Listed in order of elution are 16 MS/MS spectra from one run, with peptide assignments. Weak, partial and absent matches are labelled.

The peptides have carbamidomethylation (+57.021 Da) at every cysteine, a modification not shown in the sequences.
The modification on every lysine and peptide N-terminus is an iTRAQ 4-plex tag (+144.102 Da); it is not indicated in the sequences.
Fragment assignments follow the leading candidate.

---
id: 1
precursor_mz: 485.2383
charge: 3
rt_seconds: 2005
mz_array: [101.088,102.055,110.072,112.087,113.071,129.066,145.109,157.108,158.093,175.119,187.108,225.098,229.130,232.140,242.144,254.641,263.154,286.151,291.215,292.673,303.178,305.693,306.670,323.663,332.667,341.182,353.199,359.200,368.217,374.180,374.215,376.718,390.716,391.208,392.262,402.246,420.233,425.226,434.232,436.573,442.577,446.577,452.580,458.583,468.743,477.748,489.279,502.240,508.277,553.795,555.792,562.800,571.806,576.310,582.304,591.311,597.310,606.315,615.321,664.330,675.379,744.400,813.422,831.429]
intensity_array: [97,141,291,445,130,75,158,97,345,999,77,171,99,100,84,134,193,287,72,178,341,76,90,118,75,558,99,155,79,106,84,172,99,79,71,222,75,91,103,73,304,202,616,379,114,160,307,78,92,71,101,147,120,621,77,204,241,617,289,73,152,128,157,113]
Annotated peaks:
- 175.119: y1
- 303.178: y3
- 402.246: y4
- 489.279: y5
- 576.310: y6
- 675.379: y7
- 232.140: b1
- 263.154: b3^2
- 306.670: b4^2
- 157.108: y1-H2O
- 158.093: y1-NH3
- 229.130: y2-NH3
- 286.151: y3-NH3
- 744.400: y8-H3PO4
- 831.429: y9-H3PO4
- 562.800: y11-H3PO4^2
- 508.277: b3-NH3
- 254.641: b3-NH3^2
- 341.182: b5-H3PO4^2
- 390.716: b6-H3PO4^2
- 434.232: b7-H3PO4^2
- 477.748: b8-H3PO4^2
- 555.792: b10-H3PO4^2
- 591.311: b11-H3PO4^2
- 452.580: prec-H3PO4^3
- 129.066: int GA
- 187.108: int VS
- 110.072: immonium H
- 112.087: immonium R-NH3
- 145.109: cleaved tag
Suggested sequence: SHRSS(ph)VSSVGAR
Est. probability: 0.98

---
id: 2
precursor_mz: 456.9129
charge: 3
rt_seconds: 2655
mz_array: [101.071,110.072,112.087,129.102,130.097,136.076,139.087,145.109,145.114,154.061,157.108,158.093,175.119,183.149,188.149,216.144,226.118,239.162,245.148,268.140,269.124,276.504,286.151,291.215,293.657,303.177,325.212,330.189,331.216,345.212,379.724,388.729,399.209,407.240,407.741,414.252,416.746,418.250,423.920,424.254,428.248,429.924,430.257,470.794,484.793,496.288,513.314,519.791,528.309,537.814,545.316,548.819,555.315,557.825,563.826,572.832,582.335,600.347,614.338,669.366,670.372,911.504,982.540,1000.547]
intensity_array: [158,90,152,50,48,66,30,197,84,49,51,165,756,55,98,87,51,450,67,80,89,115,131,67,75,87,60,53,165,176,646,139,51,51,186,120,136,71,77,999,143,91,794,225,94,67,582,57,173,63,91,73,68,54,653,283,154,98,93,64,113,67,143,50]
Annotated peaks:
- 175.119: y1
- 303.177: y2
- 513.314: y4
- 216.144: b1
- 330.189: b2
- 345.212: b4^2
- 157.108: y1-H2O
- 158.093: y1-NH3
- 286.151: y2-NH3
- 496.288: y4-NH3
- 582.335: y5-H3PO4
- 528.309: y8-H3PO4^2
- 399.209: b3-H2O
- 379.724: b5-H3PO4^2
- 428.248: b6-H3PO4^2
- 484.793: b7-H3PO4^2
- 548.819: b8-H3PO4^2
- 188.149: a1
- 424.254: prec-H3PO4^3
- 101.071: immonium Q
- 112.087: immonium R-NH3
- 145.109: cleaved tag
Suggested sequence: ANSKS(ph)PLQR
Est. probability: 0.95
Lower-ranked matches: ANS(ph)KSPLQR (0.05)

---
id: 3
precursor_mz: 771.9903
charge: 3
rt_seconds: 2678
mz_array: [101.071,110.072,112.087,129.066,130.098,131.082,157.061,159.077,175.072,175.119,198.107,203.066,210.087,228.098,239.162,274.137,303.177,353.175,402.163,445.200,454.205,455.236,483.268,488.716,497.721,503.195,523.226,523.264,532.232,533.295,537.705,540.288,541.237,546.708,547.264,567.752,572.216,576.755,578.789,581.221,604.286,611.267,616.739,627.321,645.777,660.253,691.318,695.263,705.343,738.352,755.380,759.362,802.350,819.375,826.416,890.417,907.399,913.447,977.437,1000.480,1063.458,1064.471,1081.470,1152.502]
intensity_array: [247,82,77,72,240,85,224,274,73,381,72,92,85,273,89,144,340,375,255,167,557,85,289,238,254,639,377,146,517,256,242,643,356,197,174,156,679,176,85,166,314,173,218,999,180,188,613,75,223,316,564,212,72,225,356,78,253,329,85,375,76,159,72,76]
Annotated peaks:
- 175.119: y1
- 303.177: y3
- 547.264: y5
- 274.137: y5^2
- 604.286: y6
- 691.318: y7
- 819.375: y8
- 890.417: y9
- 977.437: y10
- 1064.471: y11
- 402.163: b5^2
- 503.195: b7^2
- 546.708: b8^2
- 483.268: y5-CH4SO
- 540.288: y6-CH4SO
- 627.321: y7-CH4SO
- 755.380: y8-CH4SO
- 802.350: y8-NH3
- 826.416: y9-CH4SO
- 913.447: y10-CH4SO
- 1000.480: y11-CH4SO
- 533.295: b3-H3PO4
- 705.343: b5-H3PO4
- 353.175: b5-H3PO4^2
- 907.399: b7-H3PO4
- 454.205: b7-H3PO4^2
- 497.721: b8-H3PO4^2
- 537.705: b8-H2O^2
- 1081.470: b9-H3PO4
- 541.237: b9-H3PO4^2
- 581.221: b9-H2O^2
- 1152.502: b10-H3PO4
- 576.755: b10-H3PO4^2
- 616.739: b10-H2O^2
- 660.253: b11-H2O^2
- 129.066: int GA
- 131.082: int SA-CO
- 157.061: int SS-H2O
- 159.077: int SA
- 175.072: int SS
- 203.066: int DS
- 101.071: immonium Q
- 112.087: immonium R-NH3
Suggested sequence: RYS(ph)GDSDSSASSAQSGPM(ox)GAR
Est. probability: 0.99

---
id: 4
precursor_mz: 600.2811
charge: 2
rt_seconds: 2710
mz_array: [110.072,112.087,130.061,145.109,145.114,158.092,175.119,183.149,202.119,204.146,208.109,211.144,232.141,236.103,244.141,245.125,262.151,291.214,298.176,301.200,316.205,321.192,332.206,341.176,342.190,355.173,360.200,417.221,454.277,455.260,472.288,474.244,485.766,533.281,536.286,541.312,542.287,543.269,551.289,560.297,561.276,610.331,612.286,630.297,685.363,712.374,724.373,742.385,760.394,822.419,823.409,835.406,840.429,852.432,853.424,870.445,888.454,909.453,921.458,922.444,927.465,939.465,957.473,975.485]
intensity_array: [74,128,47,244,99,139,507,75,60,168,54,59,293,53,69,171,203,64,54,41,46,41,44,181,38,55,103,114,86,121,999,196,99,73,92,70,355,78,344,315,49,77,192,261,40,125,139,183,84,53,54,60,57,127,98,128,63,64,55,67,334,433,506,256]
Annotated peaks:
- 175.119: y1
- 262.151: y2
- 472.288: y4
- 232.141: b1
- 360.200: b2
- 417.221: b3
- 474.244: b4
- 561.276: b5
- 158.092: y1-NH3
- 244.141: y2-H2O
- 245.125: y2-NH3
- 454.277: y4-H2O
- 455.260: y4-NH3
- 541.312: y5-H3PO4
- 685.363: y7-H3PO4
- 742.385: y8-H3PO4
- 870.445: y9-H3PO4
- 342.190: b2-H2O
- 543.269: b5-H2O
- 630.297: b6-H3PO4
- 840.429: b8-H3PO4
- 927.465: b9-H3PO4
- 204.146: a1
- 332.206: a2
- 533.281: a5
- 551.289: prec-H3PO4^2
- 183.149: int PL-CO
- 211.144: int PL
- 298.176: int PLS
- 112.087: immonium R-NH3
- 145.109: cleaved tag
Suggested sequence: SQGGSS(ph)PLSR
Est. probability: 0.98

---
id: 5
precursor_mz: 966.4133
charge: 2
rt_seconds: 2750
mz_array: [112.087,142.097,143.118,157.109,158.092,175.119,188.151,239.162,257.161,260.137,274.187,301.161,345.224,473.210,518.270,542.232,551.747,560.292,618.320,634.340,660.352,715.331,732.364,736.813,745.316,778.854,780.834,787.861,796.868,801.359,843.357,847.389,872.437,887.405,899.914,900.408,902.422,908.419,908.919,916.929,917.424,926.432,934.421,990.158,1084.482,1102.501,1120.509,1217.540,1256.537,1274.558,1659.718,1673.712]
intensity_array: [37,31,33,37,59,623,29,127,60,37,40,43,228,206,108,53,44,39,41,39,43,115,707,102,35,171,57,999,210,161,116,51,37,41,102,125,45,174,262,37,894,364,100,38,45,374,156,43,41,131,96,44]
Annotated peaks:
- 175.119: y1
- 274.187: y2
- 345.224: y3
- 618.320: y6
- 732.364: y7
- 847.389: y8
- 934.421: y9
- 260.137: b1
- 560.292: b4
- 157.109: y1-H2O
- 158.092: y1-NH3
- 257.161: y2-NH3
- 715.331: y7-NH3
- 1217.540: y12-H3PO4
- 1274.558: y13-H3PO4
- 787.861: y16-H3PO4^2
- 801.359: b7-H3PO4
- 551.747: b10-H3PO4^2
- 745.316: b14-H3PO4^2
- 780.834: b15-H3PO4^2
- 917.424: prec-H3PO4^2
- 301.161: int SGR
- 112.087: immonium R-NH3
Suggested sequence: DSGRGDS(ph)VSDNGSEAVR
Est. probability: 0.95

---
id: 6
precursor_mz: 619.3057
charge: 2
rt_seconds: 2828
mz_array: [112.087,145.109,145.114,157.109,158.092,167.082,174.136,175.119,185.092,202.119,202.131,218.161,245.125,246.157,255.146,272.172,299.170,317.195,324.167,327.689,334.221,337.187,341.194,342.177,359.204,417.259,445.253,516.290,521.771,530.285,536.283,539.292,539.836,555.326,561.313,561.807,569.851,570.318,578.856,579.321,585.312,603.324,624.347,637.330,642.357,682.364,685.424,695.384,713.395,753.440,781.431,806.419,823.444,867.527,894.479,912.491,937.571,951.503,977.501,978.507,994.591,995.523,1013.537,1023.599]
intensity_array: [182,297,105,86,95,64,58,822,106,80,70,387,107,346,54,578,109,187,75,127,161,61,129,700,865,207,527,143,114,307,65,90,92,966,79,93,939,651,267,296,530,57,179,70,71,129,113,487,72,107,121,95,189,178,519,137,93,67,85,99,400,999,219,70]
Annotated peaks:
- 175.119: y1
- 359.204: y3
- 555.326: y5
- 246.157: b1
- 317.195: b2
- 445.253: b3
- 516.290: b4
- 157.109: y1-H2O
- 158.092: y1-NH3
- 245.125: y2-NH3
- 341.194: y3-H2O
- 342.177: y3-NH3
- 624.347: y6-H3PO4
- 695.384: y7-H3PO4
- 823.444: y8-H3PO4
- 894.479: y9-H3PO4
- 585.312: b5-H3PO4
- 682.364: b6-H3PO4
- 781.431: b7-H3PO4
- 218.161: a1
- 417.259: a3
- 570.318: prec-H3PO4^2
- 167.082: int PS-H2O
- 185.092: int PS
- 112.087: immonium R-NH3
- 145.109: cleaved tag
Suggested sequence: TAQAS(ph)PVPSR
Est. probability: 0.99

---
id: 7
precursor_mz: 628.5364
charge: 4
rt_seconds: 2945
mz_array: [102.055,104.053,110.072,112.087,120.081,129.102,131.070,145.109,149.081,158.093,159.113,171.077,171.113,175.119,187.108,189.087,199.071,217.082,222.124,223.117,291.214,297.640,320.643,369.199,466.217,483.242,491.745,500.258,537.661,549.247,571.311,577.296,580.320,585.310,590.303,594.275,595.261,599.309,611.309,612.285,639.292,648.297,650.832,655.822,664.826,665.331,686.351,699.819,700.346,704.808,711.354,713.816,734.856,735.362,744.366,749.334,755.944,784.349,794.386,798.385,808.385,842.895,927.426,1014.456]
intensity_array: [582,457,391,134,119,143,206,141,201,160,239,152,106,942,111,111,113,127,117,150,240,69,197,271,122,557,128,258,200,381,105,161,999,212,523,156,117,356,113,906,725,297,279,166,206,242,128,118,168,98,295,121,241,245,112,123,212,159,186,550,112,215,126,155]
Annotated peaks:
- 175.119: y1
- 369.199: y3
- 483.242: y4
- 612.285: y5
- 711.354: y6
- 798.385: y7
- 927.426: y8
- 1014.456: y9
- 549.247: b7^2
- 648.297: b9^2
- 713.816: b10^2
- 749.334: b11^2
- 158.093: y1-NH3
- 466.217: y4-NH3
- 594.275: y5-H2O
- 595.261: y5-NH3
- 297.640: y5-H2O^2
- 500.258: b7-H3PO4^2
- 599.309: b9-H3PO4^2
- 639.292: b9-H2O^2
- 664.826: b10-H3PO4^2
- 704.808: b10-H2O^2
- 700.346: b11-H3PO4^2
- 808.385: b13-H3PO4^2
- 159.113: int SV-CO
- 187.108: int SV
- 189.087: int SE-CO
- 199.071: int SE-H2O
- 217.082: int SE
- 102.055: immonium E
- 104.053: immonium M
- 110.072: immonium H
- 112.087: immonium R-NH3
- 145.109: cleaved tag
- 665.331: b10-H3PO4^2+i
Suggested sequence: RNS(ph)RTEEPTMASESVENGHR
Est. probability: 0.55
Lower-ranked matches: RNSRT(ph)EEPTMASESVENGHR (0.40)

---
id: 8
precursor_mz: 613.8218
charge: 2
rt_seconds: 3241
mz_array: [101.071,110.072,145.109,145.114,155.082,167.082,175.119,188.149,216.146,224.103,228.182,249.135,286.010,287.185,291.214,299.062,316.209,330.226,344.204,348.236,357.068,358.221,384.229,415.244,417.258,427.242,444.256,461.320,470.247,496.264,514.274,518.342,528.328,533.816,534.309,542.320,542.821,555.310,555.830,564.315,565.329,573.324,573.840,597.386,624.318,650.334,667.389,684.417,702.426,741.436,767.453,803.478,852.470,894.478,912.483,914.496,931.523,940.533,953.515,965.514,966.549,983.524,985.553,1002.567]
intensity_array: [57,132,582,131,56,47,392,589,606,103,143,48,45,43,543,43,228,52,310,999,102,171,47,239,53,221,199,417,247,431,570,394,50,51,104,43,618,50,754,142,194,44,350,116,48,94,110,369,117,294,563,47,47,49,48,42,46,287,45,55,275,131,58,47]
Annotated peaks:
- 291.214: y1
- 348.236: y2
- 461.320: y3
- 518.342: y4
- 702.426: y6
- 216.146: b1
- 344.204: b2
- 330.226: y2-H2O
- 684.417: y6-H2O
- 427.242: b3-H3PO4
- 514.274: b4-H3PO4
- 188.149: a1
- 316.209: a2
- 101.071: immonium Q
- 145.109: cleaved tag
Suggested sequence: AQT(ph)SPGLGK
Est. probability: 0.85
Lower-ranked matches: AQTS(ph)PGLGK (0.15)

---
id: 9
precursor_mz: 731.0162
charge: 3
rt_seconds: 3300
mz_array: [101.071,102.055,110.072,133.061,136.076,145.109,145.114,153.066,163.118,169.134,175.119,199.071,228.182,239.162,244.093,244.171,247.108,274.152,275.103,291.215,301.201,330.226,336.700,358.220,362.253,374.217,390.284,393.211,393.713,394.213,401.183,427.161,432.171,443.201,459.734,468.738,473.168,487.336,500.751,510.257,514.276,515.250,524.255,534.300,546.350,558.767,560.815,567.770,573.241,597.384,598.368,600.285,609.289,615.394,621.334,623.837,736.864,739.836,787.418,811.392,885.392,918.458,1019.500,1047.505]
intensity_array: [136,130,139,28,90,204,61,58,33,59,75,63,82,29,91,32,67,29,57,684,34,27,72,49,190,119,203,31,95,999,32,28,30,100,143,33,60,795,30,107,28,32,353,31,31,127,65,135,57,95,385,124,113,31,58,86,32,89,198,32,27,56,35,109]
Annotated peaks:
- 291.215: y1
- 390.284: y2
- 487.336: y3
- 244.171: y3^2
- 615.394: y4
- 274.152: b1
- 546.350: b2
- 885.392: b5
- 443.201: b5^2
- 573.241: b7^2
- 597.384: y4-H2O
- 598.368: y4-NH3
- 336.700: b4-H3PO4^2
- 787.418: b5-H3PO4
- 394.213: b5-H3PO4^2
- 918.458: b6-H3PO4
- 459.734: b6-H3PO4^2
- 1047.505: b7-H3PO4
- 524.255: b7-H3PO4^2
- 567.770: b8-H3PO4^2
- 739.836: b11-H3PO4^2
- 244.093: int QD
- 330.226: int KG
- 432.171: int STQD
- 101.071: immonium Q
- 102.055: immonium E
- 145.109: cleaved tag
Suggested sequence: EKGS(ph)DMESTQDQPVK
Est. probability: 0.99

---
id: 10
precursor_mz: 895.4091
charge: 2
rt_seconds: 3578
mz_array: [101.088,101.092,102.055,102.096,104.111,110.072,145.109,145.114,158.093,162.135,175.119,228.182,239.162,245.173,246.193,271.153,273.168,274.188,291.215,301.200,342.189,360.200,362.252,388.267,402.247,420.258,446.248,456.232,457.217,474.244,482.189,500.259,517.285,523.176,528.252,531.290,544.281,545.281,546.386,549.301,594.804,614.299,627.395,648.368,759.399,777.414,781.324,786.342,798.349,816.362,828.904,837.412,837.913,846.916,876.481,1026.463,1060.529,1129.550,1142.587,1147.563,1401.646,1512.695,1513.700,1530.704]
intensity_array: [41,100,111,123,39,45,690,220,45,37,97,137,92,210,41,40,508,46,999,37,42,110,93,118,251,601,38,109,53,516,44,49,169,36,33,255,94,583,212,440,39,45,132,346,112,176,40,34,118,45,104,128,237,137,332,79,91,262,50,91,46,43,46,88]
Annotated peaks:
- 291.215: y1
- 420.258: y2
- 549.301: y3
- 648.368: y4
- 777.414: y5
- 876.481: y6
- 273.168: b1
- 360.200: b2
- 474.244: b3
- 545.281: b4
- 274.188: y1-NH3
- 402.247: y2-H2O
- 531.290: y3-H2O
- 759.399: y5-H2O
- 1060.529: y8-H3PO4
- 1147.563: y9-H3PO4
- 342.189: b2-H2O
- 456.232: b3-H2O
- 457.217: b3-NH3
- 528.252: b4-NH3
- 614.299: b5-H2O
- 816.362: b7-H3PO4
- 245.173: a1
- 446.248: a3
- 517.285: a4
- 102.055: immonium E
- 145.109: cleaved tag
Suggested sequence: QSNASS(ph)DVEVEEK
Est. probability: 0.65
Lower-ranked matches: QSNAS(ph)SDVEVEEK (0.35)

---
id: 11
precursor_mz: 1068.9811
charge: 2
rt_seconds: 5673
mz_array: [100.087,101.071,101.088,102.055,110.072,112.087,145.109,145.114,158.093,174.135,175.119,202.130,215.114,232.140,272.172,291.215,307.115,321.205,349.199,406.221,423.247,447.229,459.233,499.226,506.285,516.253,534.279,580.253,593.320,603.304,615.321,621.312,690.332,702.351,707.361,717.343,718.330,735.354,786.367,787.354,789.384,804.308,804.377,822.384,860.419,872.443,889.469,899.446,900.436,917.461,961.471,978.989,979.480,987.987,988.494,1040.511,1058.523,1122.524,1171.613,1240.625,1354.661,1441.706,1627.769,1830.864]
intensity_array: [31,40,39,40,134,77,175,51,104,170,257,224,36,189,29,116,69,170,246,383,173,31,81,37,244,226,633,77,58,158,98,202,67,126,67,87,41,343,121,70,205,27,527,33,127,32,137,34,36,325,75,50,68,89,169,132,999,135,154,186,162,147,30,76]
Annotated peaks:
- 175.119: y1
- 232.140: y2
- 580.253: y6
- 1122.524: y12
- 202.130: b1
- 349.199: b2
- 406.221: b3
- 534.279: b4
- 621.312: b5
- 735.354: b6
- 158.093: y1-NH3
- 215.114: y2-NH3
- 459.233: y5-CH4SO
- 516.253: y6-CH4SO
- 615.321: y7-CH4SO
- 702.351: y8-CH4SO
- 789.384: y9-CH4SO
- 860.419: y10-CH4SO
- 961.471: y11-CH4SO
- 1058.523: y12-CH4SO
- 1171.613: y13-CH4SO
- 603.304: b5-H2O
- 717.343: b6-H2O
- 718.330: b6-NH3
- 804.377: b7-H3PO4
- 917.461: b8-H3PO4
- 174.135: a1
- 321.205: a2
- 506.285: a4
- 593.320: a5
- 707.361: a6
- 101.071: immonium Q
- 112.087: immonium R-NH3
- 145.109: cleaved tag
Suggested sequence: GFGQSNS(ph)LPTASSVGSGM(ox)GR
Est. probability: 0.95

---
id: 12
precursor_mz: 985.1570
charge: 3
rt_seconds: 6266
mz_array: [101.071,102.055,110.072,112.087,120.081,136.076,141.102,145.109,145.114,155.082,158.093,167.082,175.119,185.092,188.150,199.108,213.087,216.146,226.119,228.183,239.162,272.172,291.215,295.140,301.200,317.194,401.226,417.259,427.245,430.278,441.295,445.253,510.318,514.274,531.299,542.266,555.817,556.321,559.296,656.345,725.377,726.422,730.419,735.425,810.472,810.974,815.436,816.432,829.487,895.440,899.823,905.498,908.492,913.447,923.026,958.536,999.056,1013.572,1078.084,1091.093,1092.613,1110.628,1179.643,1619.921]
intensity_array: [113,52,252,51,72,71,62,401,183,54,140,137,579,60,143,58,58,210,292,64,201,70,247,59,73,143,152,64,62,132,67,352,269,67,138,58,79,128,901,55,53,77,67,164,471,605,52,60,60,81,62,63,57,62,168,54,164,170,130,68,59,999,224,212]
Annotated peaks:
- 175.119: y1
- 430.278: y4
- 730.419: y7
- 829.487: y8
- 1013.572: y10
- 1110.628: y11
- 555.817: y11^2
- 216.146: b1
- 317.194: b2
- 445.253: b3
- 559.296: b4
- 656.345: b5
- 158.093: y1-NH3
- 1092.613: y11-H2O
- 1179.643: y12-H3PO4
- 726.422: y13-H3PO4^2
- 1619.921: y15-H3PO4
- 810.472: y15-H3PO4^2
- 923.026: y17-H3PO4^2
- 427.245: b3-H2O
- 542.266: b4-NH3
- 725.377: b6-H2O
- 913.447: b8-H3PO4
- 188.150: a1
- 417.259: a3
- 531.299: a4
- 167.082: int PS-H2O
- 185.092: int PS
- 226.119: int PQ
- 441.295: int PAK
- 101.071: immonium Q
- 112.087: immonium R-NH3
- 145.109: cleaved tag
- 810.974: y15-H3PO4^2+i
Suggested sequence: ATQNPSTS(ph)PQPAKS(ph)PPSVNSVAALR
Est. probability: 0.65
Lower-ranked matches: ATQNPS(ph)TSPQPAKS(ph)PPSVNSVAALR (0.25); ATQNPST(ph)SPQPAKS(ph)PPSVNSVAALR (0.10)

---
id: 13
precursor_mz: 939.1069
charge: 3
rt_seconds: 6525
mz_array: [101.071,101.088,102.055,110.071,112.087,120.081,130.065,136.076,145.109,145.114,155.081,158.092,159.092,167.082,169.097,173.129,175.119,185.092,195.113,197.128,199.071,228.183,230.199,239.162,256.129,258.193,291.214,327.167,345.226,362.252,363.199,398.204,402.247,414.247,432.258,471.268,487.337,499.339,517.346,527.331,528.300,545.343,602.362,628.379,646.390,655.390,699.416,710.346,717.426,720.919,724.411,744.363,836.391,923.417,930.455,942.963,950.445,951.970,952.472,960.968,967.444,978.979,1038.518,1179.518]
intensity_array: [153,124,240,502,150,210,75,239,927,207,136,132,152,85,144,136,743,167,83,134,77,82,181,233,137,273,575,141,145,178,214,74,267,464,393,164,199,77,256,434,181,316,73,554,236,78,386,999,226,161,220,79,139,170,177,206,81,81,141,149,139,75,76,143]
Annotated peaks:
- 175.119: y1
- 363.199: y3
- 710.346: y6
- 258.193: b1
- 345.226: b2
- 432.258: b3
- 545.343: b4
- 646.390: b5
- 717.426: b6
- 158.092: y1-NH3
- 967.444: y9-H3PO4
- 1179.518: y11-H3PO4
- 414.247: b3-H2O
- 527.331: b4-H2O
- 628.379: b5-H2O
- 699.416: b6-H2O
- 720.919: b12-H3PO4^2
- 230.199: a1
- 517.346: a4
- 167.082: int PS-H2O
- 169.097: int AP
- 185.092: int PS
- 197.128: int PV
- 402.247: int EK
- 655.390: int PVGEK
- 102.055: immonium E
- 112.087: immonium R-NH3
- 136.076: immonium Y
- 145.109: cleaved tag
Suggested sequence: LSSLTAPVGEKS(ph)PDSTS(ph)PSYSTR
Est. probability: 0.70
Lower-ranked matches: LSSLTAPVGEKS(ph)PDS(ph)TSPSYSTR (0.15); LSSLTAPVGEKS(ph)PDST(ph)SPSYSTR (0.15)

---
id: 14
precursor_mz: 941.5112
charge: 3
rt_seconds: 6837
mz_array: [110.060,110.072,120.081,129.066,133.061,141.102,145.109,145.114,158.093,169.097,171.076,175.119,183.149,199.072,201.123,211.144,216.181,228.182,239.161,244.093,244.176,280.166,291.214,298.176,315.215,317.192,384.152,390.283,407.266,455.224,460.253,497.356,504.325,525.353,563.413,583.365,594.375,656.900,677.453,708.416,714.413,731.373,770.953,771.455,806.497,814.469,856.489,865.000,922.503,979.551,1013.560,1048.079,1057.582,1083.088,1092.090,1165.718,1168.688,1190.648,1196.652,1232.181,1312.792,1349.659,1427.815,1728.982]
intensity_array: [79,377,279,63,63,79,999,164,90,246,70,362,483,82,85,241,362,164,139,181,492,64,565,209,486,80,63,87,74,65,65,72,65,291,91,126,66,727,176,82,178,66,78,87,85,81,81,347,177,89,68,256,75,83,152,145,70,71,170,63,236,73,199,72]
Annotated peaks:
- 291.214: y1
- 563.413: y2
- 677.453: y3
- 806.497: y4
- 1165.718: y6
- 583.365: y6^2
- 1312.792: y7
- 656.900: y7^2
- 1427.815: y8
- 714.413: y8^2
- 770.953: y9^2
- 814.469: y10^2
- 1728.982: y11
- 865.000: y11^2
- 922.503: y12^2
- 244.176: b1
- 315.215: b2
- 525.353: b4
- 856.489: y11-NH3^2
- 1013.560: y14-H2O^2
- 1057.582: y15-NH3^2
- 594.375: b5-H3PO4
- 216.181: a1
- 497.356: a4
- 141.102: int AP-CO
- 169.097: int AP
- 183.149: int PL-CO
- 201.123: int SL
- 211.144: int PL
- 244.093: int EN
- 120.081: immonium F
- 145.109: cleaved tag
- 771.455: y9^2+i
Suggested sequence: VAPLS(ph)SSLDTSLDFSKENKK
Est. probability: 0.45
Lower-ranked matches: VAPLSSS(ph)LDTSLDFSKENKK (0.30); VAPLSS(ph)SLDTSLDFSKENKK (0.25)

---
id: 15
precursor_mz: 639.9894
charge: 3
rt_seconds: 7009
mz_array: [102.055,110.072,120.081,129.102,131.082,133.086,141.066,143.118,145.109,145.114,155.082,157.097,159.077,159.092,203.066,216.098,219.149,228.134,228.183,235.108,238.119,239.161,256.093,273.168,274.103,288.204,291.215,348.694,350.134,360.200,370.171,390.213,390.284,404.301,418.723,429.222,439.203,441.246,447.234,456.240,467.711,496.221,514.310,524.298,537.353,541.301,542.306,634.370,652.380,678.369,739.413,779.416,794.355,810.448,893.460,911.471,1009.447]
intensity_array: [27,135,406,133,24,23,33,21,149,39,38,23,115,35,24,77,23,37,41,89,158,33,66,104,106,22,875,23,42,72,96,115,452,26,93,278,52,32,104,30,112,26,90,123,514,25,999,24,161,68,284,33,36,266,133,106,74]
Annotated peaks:
- 291.215: y1
- 390.284: y2
- 537.353: y3
- 652.380: y4
- 739.413: y5
- 810.448: y6
- 273.168: b1
- 360.200: b2
- 794.355: b6
- 1009.447: b9
- 634.370: y4-H2O
- 429.222: b3-H3PO4
- 542.306: b4-H3PO4
- 911.471: b9-H3PO4
- 129.102: int GV-CO
- 131.082: int GT-CO
- 141.066: int GT-H2O
- 155.082: int PG
- 157.097: int GV
- 159.077: int GT
- 203.066: int SD
- 216.098: int GTG
- 228.134: int GVA
- 256.093: int ASD-H2O
- 274.103: int ASD
- 350.134: int SDF
- 370.171: int PGTGG
- 120.081: immonium F
- 145.109: cleaved tag
Suggested sequence: QSS(ph)LPGTGGVASDFVK
Est. probability: 0.95

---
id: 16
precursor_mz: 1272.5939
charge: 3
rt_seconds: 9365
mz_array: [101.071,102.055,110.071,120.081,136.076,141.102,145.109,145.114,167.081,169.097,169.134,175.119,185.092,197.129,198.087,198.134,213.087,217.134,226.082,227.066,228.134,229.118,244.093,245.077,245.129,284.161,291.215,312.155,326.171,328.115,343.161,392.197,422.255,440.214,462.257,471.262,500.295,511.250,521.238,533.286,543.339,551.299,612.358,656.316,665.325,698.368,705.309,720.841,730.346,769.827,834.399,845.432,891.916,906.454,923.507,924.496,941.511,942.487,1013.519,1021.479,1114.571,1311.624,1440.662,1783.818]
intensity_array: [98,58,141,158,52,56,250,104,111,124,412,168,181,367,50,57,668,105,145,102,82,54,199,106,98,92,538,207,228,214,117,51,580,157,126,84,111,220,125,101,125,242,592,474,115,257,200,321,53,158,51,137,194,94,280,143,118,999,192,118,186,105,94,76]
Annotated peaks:
- 291.215: y1
- 422.255: y2
- 551.299: y3
- 698.368: y4
- 845.432: y5
- 942.487: y6
- 1013.519: y7
- 1114.571: y8
- 543.339: b3
- 906.454: b6
- 1021.479: b7
- 511.250: b7^2
- 705.309: b11^2
- 769.827: b12^2
- 533.286: y3-H2O
- 612.358: b4-H3PO4
- 923.507: b7-H3PO4
- 462.257: b7-H3PO4^2
- 1311.624: b11-H3PO4
- 656.316: b11-H3PO4^2
- 1440.662: b12-H3PO4
- 720.841: b12-H3PO4^2
- 834.399: b14-H3PO4^2
- 891.916: b15-H3PO4^2
- 141.102: int AP-CO
- 169.097: int AP
- 169.134: int PV-CO
- 185.092: int DP-CO
- 197.129: int PV
- 213.087: int DP
- 217.134: int PF-CO
- 227.066: int DE-H2O
- 228.134: int VQ
- 229.118: int EV
- 244.093: int QD
- 245.077: int DE
- 245.129: int PF
- 312.155: int PVD
- 326.171: int PVE
- 328.115: int DPD
- 343.161: int VQD
- 392.197: int PFF
- 440.214: int VQDP
- 521.238: int PFFE
- 101.071: immonium Q
- 102.055: immonium E
- 120.081: immonium F
- 145.109: cleaved tag
- 198.134: int PV+i
Suggested sequence: LERS(ph)PVDESGDEVQDPDVPVENATAPFFEMK
Est. probability: 0.99

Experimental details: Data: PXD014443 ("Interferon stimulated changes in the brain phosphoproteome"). Source organism: Mus musculus. Protein cleavage by trypsin. Instrument used: Q Exactive.